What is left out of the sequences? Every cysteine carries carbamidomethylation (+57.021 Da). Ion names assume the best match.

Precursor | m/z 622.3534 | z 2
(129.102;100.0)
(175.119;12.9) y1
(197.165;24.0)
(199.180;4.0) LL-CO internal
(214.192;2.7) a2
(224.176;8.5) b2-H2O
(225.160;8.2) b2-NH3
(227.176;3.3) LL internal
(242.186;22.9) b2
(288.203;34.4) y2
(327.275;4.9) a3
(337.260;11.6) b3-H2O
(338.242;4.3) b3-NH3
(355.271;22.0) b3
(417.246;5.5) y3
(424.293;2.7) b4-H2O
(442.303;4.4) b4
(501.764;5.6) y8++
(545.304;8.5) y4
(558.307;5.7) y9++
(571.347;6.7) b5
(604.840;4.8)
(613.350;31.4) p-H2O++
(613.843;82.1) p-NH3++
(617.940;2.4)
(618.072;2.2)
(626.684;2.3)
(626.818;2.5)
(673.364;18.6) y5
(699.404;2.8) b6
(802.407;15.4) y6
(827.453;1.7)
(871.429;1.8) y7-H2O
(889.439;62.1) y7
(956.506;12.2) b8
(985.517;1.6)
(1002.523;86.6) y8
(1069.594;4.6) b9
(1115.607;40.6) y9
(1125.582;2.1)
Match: KLLSEQQELR (confidence 0.99)
Molecular formula: C53H94N16O18; Error: -0.8 ppm; Share of listed intensity explained: 79%; Cleavages seen: 9 of 9; Neutral mass: 1242.692 Da; Residues whose order the peaks leave open: none

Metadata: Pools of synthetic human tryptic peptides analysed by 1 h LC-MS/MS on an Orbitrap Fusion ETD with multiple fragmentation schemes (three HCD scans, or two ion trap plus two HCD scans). Conditions of this sample: run type: standard. The peptide ions were fragmented by HCD. Sample: chemically synthesised peptides.